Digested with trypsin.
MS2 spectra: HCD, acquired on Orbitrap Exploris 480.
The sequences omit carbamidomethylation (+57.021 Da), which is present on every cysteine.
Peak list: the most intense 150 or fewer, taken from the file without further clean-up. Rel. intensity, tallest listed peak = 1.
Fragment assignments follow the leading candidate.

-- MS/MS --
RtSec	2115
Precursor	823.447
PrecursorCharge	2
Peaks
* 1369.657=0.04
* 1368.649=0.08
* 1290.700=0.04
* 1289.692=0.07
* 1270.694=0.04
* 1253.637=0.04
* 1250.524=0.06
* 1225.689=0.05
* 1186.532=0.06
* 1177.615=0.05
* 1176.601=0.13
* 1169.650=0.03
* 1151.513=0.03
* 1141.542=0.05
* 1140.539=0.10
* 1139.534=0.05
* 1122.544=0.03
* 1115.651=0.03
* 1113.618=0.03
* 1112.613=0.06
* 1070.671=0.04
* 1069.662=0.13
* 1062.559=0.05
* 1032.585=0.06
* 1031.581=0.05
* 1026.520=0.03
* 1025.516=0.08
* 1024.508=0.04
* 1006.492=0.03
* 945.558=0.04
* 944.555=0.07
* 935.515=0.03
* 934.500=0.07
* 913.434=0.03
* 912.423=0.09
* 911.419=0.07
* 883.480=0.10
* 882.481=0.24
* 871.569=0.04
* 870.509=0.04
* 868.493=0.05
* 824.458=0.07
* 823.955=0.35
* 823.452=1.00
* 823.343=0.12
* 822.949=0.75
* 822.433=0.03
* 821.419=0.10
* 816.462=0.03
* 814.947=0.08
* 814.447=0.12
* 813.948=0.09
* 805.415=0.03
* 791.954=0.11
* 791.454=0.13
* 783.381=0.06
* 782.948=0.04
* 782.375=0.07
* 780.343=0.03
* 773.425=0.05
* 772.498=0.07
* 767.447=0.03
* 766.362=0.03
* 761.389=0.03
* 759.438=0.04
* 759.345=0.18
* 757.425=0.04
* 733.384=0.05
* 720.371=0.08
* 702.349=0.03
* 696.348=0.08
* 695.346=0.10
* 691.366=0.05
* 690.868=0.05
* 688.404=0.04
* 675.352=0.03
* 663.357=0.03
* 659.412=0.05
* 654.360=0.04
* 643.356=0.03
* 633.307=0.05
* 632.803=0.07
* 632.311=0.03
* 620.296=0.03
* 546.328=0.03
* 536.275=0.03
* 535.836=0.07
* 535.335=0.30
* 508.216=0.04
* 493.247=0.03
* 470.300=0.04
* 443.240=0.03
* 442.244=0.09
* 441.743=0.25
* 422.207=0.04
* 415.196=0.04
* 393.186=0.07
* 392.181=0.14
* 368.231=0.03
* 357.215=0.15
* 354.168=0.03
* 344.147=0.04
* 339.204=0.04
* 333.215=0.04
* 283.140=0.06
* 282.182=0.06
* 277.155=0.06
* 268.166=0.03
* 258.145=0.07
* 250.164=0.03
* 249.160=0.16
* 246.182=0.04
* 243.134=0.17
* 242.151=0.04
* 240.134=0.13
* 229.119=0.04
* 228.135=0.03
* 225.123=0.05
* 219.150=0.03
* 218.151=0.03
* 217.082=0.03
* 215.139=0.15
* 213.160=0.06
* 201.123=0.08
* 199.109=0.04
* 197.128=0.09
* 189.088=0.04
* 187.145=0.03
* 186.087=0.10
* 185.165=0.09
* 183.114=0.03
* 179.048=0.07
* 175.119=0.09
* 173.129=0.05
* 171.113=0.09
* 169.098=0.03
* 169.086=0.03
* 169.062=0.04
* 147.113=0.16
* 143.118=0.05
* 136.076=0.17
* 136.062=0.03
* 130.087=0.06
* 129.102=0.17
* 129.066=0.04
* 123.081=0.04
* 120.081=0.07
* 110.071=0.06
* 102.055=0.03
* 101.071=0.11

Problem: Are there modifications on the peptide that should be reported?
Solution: Affirmative: oxidation on M14.

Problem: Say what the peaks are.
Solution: 147.113: y1 +K, 218.151: y2 +A, 422.207: y4 +GM[+15.9949], 493.247: y5 +A, 663.357: y7 +GL, 720.371: y8 +G, 821.419: y9 +T, 934.500: y10 +L, 1062.559: y11 +Q, 1176.601: y12 +N, 1289.692: y13 +I, 258.145: b2 +EK, 357.215: b3 +V, 470.300: b4 +I, 129.102: y1-H2O, 130.087: y1-NH3, 201.123: y2-NH3, 757.425: y9-CH4SO, 870.509: y10-CH4SO, 1112.613: y12-CH4SO, 1225.689: y13-CH4SO, 240.134: b2-H2O, 339.204: b3-H2O, 102.055: a1, 791.454: parent-CH4SO^2, 814.447: parent-H2O^2, 823.452: parent^2, 101.071: imm(Q), 791.954: parent-CH4SO^2 13C, 814.947: parent-H2O^2 13C, 823.955: parent^2 13C, 824.458: parent^2 13C2, 1113.618: y12-CH4SO 13C, 1177.615: y12 13C, 1290.700: y13 13C

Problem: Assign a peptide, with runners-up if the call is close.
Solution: EKVINQLTGGLAGM[+15.9949]AK
How sure: high, 99%

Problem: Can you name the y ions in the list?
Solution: y1, y2, y4, y5, y7, y8, y9, y10, y11, y12 and y13.

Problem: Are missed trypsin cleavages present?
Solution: The sequence shows 1: after K2.